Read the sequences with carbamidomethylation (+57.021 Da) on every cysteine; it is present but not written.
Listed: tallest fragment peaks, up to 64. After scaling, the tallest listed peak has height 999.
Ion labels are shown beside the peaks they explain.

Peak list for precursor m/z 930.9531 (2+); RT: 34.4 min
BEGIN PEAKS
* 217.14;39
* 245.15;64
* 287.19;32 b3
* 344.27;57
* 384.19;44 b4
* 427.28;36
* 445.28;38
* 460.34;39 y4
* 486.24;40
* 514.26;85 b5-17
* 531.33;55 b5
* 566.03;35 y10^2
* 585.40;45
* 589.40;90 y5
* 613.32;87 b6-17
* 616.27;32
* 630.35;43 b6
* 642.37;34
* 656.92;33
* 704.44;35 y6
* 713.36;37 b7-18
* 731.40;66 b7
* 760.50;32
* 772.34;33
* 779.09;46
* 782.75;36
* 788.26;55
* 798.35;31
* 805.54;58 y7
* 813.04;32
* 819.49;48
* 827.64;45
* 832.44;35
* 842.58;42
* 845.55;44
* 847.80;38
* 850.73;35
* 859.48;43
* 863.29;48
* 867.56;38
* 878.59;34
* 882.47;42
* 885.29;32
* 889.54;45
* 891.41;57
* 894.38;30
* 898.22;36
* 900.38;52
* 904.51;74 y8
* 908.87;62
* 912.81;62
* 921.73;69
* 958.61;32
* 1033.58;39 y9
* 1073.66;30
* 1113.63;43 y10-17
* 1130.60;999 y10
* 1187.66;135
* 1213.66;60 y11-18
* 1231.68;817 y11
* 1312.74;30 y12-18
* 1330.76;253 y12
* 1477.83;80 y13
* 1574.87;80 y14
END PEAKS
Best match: DGNPFVTPEVTDETLAR
Confidence in the match: 99%
PTMs: none
Mass error: +0.8 ppm
Matched intensity: 64%
Backbone bonds with an ion: 11 of 16
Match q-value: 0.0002
Residues whose order the peaks leave open: D1-N3, T14-R17

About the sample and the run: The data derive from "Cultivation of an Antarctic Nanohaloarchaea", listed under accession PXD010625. Sample conditions: run type: fraction series; organism: Candidatus Nanohaloarchaeum antarcticus with Halorubrum lacusprofundi (enrichment co-culture); material: cells (whole cell protein extract); extract: SDS-PAGE gel slice, in-gel trypsin digest; fraction: gel slice 95-175 kDa. Digestion was done with trypsin. These spectra were measured on Orbitrap Fusion Lumos. Expect fragment mass errors of up to 0.5 m/z.